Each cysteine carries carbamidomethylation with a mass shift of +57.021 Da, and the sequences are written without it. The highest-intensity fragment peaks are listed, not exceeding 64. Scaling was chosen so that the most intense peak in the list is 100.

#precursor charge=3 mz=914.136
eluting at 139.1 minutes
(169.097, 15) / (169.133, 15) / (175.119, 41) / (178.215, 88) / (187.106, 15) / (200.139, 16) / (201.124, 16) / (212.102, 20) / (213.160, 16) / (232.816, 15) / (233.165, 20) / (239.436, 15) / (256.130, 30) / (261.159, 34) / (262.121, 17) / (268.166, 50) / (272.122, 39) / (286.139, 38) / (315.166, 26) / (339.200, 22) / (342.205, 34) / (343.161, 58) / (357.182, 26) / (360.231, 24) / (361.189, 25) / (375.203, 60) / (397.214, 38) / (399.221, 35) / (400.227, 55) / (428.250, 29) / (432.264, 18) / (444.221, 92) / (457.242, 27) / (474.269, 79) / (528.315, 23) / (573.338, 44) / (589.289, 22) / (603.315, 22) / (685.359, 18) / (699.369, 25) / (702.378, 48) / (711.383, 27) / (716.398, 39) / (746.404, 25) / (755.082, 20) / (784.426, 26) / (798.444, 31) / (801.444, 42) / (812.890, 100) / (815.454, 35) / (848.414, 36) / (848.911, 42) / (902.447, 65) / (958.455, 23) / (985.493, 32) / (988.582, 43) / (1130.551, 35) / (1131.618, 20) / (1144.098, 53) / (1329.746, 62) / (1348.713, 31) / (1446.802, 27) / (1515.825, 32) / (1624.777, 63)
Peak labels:
| m/z | ion |
|---|---|
| 175.12 | y1 |
| 444.22 | y4 |
| 902.45 | y8 |
| 1130.55 | y10 |
| 1624.78 | y16 |
| 812.89 | y16++ |
| 848.41 | y17++ |
| 342.21 | b3 |
| 399.22 | b4 |
| 201.12 | a2 |
| 212.10 | int. PGG |
| 268.17 | int. VAP |
| 286.14 | int. DLG |
| 848.91 | y17++ 13C |
Rank 1: LDLGIFISSVAPGGPADLDGCLKPGDR (90%)
Modifications: only the fixed ones | Elemental formula: C120H194N32O39S | Monoisotopic mass: 2739.3902 Da | Explained intensity: 30% | Bonds covered: 8 of 26 | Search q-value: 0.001 | Protein match: Tyrosine-protein phosphatase non-receptor type 13 (PTPN13, Q12923) | Protein's organism: Homo sapiens | Neutral mass: 2739.386 Da

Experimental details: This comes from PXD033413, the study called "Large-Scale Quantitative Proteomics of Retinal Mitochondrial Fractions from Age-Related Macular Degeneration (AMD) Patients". The sample is from Homo sapiens. Conditions of this sample: material: retinal pigment epithelium, organelle-enriched fraction; clinical group: early AMD (Minnesota Grading System stage 2). The digest was prepared with trypsin. The mass spectrometer used for acquisition was Orbitrap Fusion Lumos.